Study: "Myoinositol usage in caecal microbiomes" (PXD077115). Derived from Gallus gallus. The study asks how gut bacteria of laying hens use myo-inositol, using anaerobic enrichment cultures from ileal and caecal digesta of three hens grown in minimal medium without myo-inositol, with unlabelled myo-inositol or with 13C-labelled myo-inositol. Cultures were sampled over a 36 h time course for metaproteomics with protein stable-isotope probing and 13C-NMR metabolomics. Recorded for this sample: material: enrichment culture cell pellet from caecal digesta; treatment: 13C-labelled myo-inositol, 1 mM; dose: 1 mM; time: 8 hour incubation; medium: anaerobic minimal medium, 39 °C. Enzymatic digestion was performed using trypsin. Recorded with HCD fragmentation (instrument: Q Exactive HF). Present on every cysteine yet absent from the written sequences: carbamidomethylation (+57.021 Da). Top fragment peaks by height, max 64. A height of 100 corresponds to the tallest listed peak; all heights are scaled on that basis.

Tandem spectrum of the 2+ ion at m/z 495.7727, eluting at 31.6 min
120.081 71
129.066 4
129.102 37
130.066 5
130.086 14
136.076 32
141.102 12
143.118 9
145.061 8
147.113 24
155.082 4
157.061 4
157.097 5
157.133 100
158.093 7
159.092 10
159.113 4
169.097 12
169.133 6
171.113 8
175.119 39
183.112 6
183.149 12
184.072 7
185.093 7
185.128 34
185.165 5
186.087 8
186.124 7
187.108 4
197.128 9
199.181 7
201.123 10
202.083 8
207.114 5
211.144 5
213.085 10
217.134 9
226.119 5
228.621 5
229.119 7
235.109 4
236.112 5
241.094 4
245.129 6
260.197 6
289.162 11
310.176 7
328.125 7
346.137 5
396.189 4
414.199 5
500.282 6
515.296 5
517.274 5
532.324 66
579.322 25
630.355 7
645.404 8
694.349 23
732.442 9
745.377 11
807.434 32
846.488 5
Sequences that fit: {"GSNSLPFLR": 0.99}
Modified residues: none
Chemical formula: C44H71N13O13
Calculated monoisotopic mass: 989.5294 Da
Mass error: +1.4 ppm
Share of listed intensity explained: 28%
Bond coverage: 5 of 8
Organism: Gallus gallus
Peak identities: {"y1 +R": 175.119, "y4 +PFL": 532.324, "y5 +L": 645.404, "y6 +S": 732.442, "y7 +N": 846.488, "b2 +GS": 145.061, "b4 +NS": 346.137, "y1-NH3": 158.093, "y4-NH3": 515.296, "b3-H2O": 241.094, "b4-H2O": 328.125, "Imm-F": 120.081}